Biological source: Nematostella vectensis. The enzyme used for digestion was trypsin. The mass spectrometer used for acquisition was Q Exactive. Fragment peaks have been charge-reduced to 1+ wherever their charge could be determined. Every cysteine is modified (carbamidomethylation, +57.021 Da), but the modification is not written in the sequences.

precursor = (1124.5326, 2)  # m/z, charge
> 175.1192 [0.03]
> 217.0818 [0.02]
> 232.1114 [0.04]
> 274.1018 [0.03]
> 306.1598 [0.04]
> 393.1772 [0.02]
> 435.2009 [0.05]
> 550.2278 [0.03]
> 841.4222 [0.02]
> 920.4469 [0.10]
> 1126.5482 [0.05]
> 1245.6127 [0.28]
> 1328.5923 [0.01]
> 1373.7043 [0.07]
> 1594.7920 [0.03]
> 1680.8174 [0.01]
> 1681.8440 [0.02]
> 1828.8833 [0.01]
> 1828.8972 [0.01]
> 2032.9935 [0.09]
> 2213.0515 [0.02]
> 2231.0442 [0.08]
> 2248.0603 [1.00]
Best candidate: SEGFFSGYKPLDKIEDEMR (99%)
Theoretical neutral mass: 2247.0518 Da
Mass error: -0.5 ppm
Bond coverage: 10 of 18
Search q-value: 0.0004
Protein match: Peptidase M14 domain-containing protein (NEMVEDRAFT_v1g98336, A7RYY0)
Taxon: Nematostella vectensis
Measured neutral mass: 2247.051 Da
Order not fixed by the main ion series: S1-E2, S6-Y8, P10-D12, K13-E15
Annotated peaks: 175.12: y1, 217.08: b2, 274.10: b3, 306.16: y2, 435.20: y3, 550.23: y4, 920.45: y7, 1245.61: y10, 1328.59: b12, 1373.70: y11, 1680.82: y14, 2248.06: precursor